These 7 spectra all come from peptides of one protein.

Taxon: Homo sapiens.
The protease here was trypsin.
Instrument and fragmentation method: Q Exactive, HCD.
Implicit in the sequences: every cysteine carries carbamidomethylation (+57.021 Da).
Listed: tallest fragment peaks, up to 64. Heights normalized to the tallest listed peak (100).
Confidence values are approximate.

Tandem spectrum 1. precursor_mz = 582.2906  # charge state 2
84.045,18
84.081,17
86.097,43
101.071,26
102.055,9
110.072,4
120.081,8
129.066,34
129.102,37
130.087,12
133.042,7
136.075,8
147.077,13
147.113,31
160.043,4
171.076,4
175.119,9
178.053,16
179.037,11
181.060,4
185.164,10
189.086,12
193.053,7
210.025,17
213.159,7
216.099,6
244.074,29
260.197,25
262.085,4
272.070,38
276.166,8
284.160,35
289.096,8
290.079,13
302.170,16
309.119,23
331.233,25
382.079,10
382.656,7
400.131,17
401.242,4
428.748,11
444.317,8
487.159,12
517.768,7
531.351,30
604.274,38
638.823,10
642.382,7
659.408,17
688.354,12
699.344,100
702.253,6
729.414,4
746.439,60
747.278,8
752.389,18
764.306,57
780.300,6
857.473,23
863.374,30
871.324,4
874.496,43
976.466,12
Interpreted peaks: y(1) 147.113 | y(2) 260.197 | y(3) 331.233 | y(4) 444.317 | y(5) 531.351 | y(6) 659.408 | y(7) 746.439 | y(8) 874.496 | y(9)^2+ 517.768 | b(2) 290.079 | y(1)-H2O 129.102 | y(1)-NH3 130.087 | y(6)-NH3 642.382 | y(7)-NH3 729.414 | y(8)-NH3 857.473 | y(8)-H2O^2+ 428.748 | b(2)-H2O 272.070 | b(3)-H2O 400.131 | b(4)-H2O 487.159 | b(6)-H2O 702.253 | a(1) 102.055 | a(2) 262.085 | imm E-H2O 84.045 | imm K-NH3 84.081 | imm L/I 86.097 | imm Q 101.071 | imm C(cam) 133.042
Putative peptide: ECQSQSLALK
Confidence: 99%
Further peaks fit a co-eluting peptide: STLVCPECAK (2+), giving b(2) 189.086 | b(3) 302.170 | b(4) 401.242 | y(5) 604.274 | y(6) 764.306 | y(7) 863.374

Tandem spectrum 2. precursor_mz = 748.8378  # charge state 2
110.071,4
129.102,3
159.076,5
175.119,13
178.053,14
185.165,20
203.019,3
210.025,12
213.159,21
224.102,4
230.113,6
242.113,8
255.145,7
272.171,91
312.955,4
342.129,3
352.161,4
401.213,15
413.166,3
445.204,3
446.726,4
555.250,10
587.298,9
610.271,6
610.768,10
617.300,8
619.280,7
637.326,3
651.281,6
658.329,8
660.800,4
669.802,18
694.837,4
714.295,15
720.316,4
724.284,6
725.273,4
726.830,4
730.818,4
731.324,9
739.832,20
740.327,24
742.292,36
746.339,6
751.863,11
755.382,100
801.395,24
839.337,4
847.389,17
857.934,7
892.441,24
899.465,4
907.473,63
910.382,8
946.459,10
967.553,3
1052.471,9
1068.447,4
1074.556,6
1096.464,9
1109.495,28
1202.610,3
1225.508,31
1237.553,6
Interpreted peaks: y(1) 175.119 | y(2) 272.171 | y(3) 401.213 | y(4) 587.298 | y(5) 658.329 | y(6) 755.382 | y(7) 892.441 | y(7)^2+ 446.726 | y(8) 1052.471 | y(9) 1109.495 | y(9)^2+ 555.250 | y(10) 1237.553 | y(10)^2+ 619.280 | y(11)^2+ 669.802 | b(2) 159.076 | b(5) 445.204 | b(7) 742.292 | b(9) 910.382 | b(10) 1096.464 | b(11) 1225.508 | y(2)-NH3 255.145 | y(10)-H2O^2+ 610.271 | y(10)-NH3^2+ 610.768 | y(11)-H2O^2+ 660.800 | b(3)-H2O 242.113 | b(7)-H2O 724.284 | a(7) 714.295 | prec-H2O^2+ 739.832 | prec-NH3^2+ 740.327 | int. TQ 230.113 | imm H 110.071
Putative peptide: GTTQGCHPAWEPR
Confidence: 99%

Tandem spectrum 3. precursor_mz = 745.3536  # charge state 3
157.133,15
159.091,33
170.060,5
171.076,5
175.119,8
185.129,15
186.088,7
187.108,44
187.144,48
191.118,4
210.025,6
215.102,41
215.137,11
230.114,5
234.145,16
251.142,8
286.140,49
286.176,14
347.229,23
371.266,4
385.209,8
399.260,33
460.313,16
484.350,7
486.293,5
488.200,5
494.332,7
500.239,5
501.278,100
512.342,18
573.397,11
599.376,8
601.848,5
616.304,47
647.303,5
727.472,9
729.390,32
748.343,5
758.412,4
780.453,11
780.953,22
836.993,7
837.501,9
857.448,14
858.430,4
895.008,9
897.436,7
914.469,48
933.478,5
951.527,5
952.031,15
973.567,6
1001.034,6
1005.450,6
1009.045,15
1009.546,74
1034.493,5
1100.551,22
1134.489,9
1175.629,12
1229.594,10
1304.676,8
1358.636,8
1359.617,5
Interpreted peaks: y(1) 175.119 | y(4) 501.278 | y(4)^2+ 251.142 | y(5) 616.304 | y(6) 729.390 | y(7) 857.448 | y(8) 914.469 | y(9) 1100.551 | y(10) 1229.594 | y(11) 1358.636 | b(2) 215.102 | b(3) 286.140 | b(4) 385.209 | b(5) 500.239 | b(6) 647.303 | b(7) 748.343 | b(9) 1005.450 | b(10) 1134.489 | y(8)-NH3 897.436 | a(2) 187.108 | int. GQ 186.088 | int. TQ 230.114 | int. TQEE 488.200 | imm W 159.091
Putative peptide: DVAVDFTQEEWGQLDPTQR
Confidence: 99%

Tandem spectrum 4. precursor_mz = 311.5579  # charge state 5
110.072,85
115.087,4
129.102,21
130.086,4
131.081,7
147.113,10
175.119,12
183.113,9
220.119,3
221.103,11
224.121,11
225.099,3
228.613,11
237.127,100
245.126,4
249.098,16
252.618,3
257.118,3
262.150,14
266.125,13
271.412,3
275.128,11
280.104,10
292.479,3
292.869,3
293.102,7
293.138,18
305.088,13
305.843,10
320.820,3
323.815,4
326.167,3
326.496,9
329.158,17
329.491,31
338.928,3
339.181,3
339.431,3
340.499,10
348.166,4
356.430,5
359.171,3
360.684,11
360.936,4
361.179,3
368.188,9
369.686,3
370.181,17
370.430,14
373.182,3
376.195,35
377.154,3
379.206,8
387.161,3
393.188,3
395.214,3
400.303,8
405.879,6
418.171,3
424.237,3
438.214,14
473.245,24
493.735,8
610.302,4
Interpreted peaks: y(1) 175.119 | y(2) 262.150 | y(3) 376.195 | y(4) 473.245 | y(4)^2+ 237.127 | y(5) 610.302 | y(6)^2+ 369.686 | y(7)^2+ 438.214 | y(7)^3+ 292.479 | y(9)^3+ 368.188 | y(10)^3+ 405.879 | b(9)^3+ 361.179 | y(2)-NH3 245.126 | y(3)-NH3 359.171 | y(4)-NH3^2+ 228.613 | y(6)-H2O^2+ 360.684 | y(8)-NH3^2+ 493.735 | int. SH 225.099 | int. QH 266.125 | imm H 110.072
Putative peptide: NSHLVQHQHPNSR
Confidence: 99%

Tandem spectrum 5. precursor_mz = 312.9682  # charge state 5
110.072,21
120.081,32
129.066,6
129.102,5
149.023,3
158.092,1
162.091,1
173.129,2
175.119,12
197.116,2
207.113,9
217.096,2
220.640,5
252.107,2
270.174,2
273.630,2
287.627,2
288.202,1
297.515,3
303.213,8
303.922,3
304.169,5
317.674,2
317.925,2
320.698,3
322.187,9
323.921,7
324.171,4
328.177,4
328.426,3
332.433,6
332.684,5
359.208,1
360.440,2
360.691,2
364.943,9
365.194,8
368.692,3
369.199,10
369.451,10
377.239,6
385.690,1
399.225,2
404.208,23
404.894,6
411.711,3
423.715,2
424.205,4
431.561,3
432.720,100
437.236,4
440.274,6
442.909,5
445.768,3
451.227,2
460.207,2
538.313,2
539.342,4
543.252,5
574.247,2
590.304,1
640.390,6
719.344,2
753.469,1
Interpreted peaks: y(1) 175.119 | y(2) 303.213 | y(3) 440.274 | y(3)^2+ 220.640 | y(4) 539.342 | y(4)^2+ 270.174 | y(5) 640.390 | y(5)^2+ 320.698 | y(6) 753.469 | y(6)^2+ 377.239 | y(7)^2+ 445.768 | y(7)^3+ 297.515 | y(9)^2+ 538.313 | y(9)^3+ 359.208 | y(10)^3+ 404.894 | y(11)^3+ 442.909 | y(1)-NH3 158.092 | b(2)-H2O 217.096 | a(2) 207.113 | int. AHL 322.187 | int. HNAH 460.207 | imm H 110.072 | imm F 120.081
Putative peptide: SFNHNAHLTVHKR
Confidence: 99%

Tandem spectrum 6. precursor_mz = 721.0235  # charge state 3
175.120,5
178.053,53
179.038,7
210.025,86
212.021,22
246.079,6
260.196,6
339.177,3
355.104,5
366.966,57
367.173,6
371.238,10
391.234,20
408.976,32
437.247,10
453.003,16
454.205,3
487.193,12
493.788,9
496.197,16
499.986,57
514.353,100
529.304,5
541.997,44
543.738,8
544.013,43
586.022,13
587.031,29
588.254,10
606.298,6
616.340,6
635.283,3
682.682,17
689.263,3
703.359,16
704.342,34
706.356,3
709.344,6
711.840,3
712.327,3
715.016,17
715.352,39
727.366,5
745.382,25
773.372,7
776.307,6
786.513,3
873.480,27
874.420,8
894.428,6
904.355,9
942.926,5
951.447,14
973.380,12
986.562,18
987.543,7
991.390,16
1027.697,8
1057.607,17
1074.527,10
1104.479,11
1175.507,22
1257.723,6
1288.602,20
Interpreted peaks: y(2) 260.196 | y(5) 616.340 | y(6) 745.382 | y(7) 873.480 | y(7)^2+ 437.247 | y(8) 986.562 | y(8)^2+ 493.788 | y(9) 1057.607 | y(9)^2+ 529.304 | y(11) 1257.723 | y(17)^3+ 682.682 | b(5) 689.263 | b(6) 776.307 | b(7) 904.355 | b(8) 991.390 | b(8)^2+ 496.197 | b(9) 1104.479 | b(10) 1175.507 | b(10)^2+ 588.254 | b(11) 1288.602 | b(13)^2+ 773.372 | b(15)^2+ 894.428 | b(16)^2+ 951.447 | y(6)-H2O 727.366 | b(8)-H2O 973.380 | b(8)-H2O^2+ 487.193 | b(9)-H2O^2+ 543.738 | b(16)-NH3^2+ 942.926 | prec-H2O^3+ 715.016 | prec-NH3^3+ 715.352
Putative peptide: DRECQSQSLALKEQNNLK
Confidence: 99%

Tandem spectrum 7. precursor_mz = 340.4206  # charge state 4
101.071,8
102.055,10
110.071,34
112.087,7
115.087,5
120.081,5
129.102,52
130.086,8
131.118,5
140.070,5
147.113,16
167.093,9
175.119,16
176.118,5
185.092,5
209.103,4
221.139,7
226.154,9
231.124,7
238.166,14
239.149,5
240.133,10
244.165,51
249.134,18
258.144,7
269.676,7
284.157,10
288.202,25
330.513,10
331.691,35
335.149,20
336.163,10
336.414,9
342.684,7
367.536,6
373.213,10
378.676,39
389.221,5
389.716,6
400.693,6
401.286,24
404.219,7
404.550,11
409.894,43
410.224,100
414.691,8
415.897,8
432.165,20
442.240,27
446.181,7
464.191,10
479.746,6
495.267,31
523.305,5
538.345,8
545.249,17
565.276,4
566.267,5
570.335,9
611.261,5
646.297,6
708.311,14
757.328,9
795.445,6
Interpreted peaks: y(1) 175.119 | y(2) 335.149 | y(3) 464.191 | y(4) 611.261 | y(5) 708.311 | y(3)-H2O 446.181 | b(2)-NH3 249.134 | a(2) 238.166 | prec-NH3^4+ 336.163 | imm E 102.055 | imm H 110.071 | imm R-NH3 112.087 | imm F 120.081 | prec-NH3^4+ M+1 336.414
Putative peptide: KHAGEKPFECR
Confidence: 99%

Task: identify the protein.
Zinc finger protein 8 (ZNF8, P17098).

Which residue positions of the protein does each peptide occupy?
DVAVDFTQEEWGQLDPTQR (29-47), GTTQGCHPAWEPR (89-101), DRECQSQSLALKEQNNLK (140-157), ECQSQSLALK (142-151), SFNHNAHLTVHKR (265-277), KHAGEKPFECR (418-428), NSHLVQHQHPNSR (509-521).

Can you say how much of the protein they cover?
The peptides cover 87 of the 575 residues, i.e. 15%.